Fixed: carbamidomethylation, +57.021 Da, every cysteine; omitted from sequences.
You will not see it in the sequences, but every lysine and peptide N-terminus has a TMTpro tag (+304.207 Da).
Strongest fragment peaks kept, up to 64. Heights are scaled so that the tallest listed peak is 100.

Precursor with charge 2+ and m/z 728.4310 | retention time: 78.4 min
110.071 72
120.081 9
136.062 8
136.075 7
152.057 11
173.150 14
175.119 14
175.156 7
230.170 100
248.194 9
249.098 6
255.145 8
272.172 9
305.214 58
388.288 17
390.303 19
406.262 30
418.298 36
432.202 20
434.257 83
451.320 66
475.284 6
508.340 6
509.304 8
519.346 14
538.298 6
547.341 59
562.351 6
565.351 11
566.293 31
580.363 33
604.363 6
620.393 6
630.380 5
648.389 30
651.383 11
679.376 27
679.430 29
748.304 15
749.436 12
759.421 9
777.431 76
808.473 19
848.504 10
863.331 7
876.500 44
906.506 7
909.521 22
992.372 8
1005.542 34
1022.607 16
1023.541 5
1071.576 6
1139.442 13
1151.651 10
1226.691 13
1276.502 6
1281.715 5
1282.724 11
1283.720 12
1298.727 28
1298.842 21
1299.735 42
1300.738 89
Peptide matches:
1. ELTEVEK 0.90
2. EITEVEK 0.05
The sequence fits with Ile and with Leu.
Formula: C52[13C]14H112N10[15N]4O21
Theoretical neutral mass: 1454.8478 Da
Mass error: -0.2 ppm
Matched intensity: 46%
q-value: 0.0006
Stretches of unproven order: none
Labelled peaks under the best match: tag ion at 305.214; a1 at 406.262; b1 at 434.257; y1 at 451.320; a2 at 519.346; b2 at 547.341; y2-H2O at 562.351; y2 at 580.363; a3 at 620.393; b3-H2O at 630.380; b3 at 648.389; y3 at 679.430; a4 at 749.436; b4-H2O at 759.421; b4 at 777.431; y4 at 808.473; a5 at 848.504; b5 at 876.500; y5 at 909.521; b6 at 1005.542; y6 at 1022.607

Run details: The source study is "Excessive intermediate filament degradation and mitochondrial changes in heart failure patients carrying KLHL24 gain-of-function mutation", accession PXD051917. Taxon: Homo sapiens. Digestion: trypsin. Acquired on Orbitrap Exploris 480 with HCD.